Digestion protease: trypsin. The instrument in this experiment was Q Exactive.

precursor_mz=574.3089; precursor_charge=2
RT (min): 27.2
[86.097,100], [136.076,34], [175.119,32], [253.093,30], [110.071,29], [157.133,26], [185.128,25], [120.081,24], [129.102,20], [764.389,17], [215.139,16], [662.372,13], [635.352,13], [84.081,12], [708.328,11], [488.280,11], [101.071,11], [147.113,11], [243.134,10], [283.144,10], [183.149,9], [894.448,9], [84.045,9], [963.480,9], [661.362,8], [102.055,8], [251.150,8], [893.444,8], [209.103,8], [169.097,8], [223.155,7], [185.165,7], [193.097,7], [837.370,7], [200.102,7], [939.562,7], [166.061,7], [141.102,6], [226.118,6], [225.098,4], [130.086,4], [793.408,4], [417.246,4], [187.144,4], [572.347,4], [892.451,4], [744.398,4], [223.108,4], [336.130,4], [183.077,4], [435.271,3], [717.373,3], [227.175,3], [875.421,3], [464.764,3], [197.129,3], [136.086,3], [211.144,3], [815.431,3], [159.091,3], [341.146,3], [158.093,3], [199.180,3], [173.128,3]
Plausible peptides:
* LAAQEFAIER | 99%
PTMs: none; Share of listed intensity explained: 43%; Order not fixed by the main ion series: L1-A2, I8-E9
Peak assignments:
* 175.119 = y1
* 417.246 = y3
* 488.280 = y4
* 635.352 = y5
* 764.389 = y6
* 892.451 = y7
* 963.480 = y8
* 185.128 = b2
* 158.093 = y1-17
* 875.421 = y7-17
* 157.133 = a2
* 84.045 = imm. E-18
* 86.097 = imm. L/I
* 101.071 = imm. Q
* 102.055 = imm. E
* 120.081 = imm. F
Probably mixed in: HIGADVDVPAGDIGVGAR, 3+, precursor 573.63. Ions: b2 251.150, y6 572.347, b7 708.328, y8 744.398, y9 815.431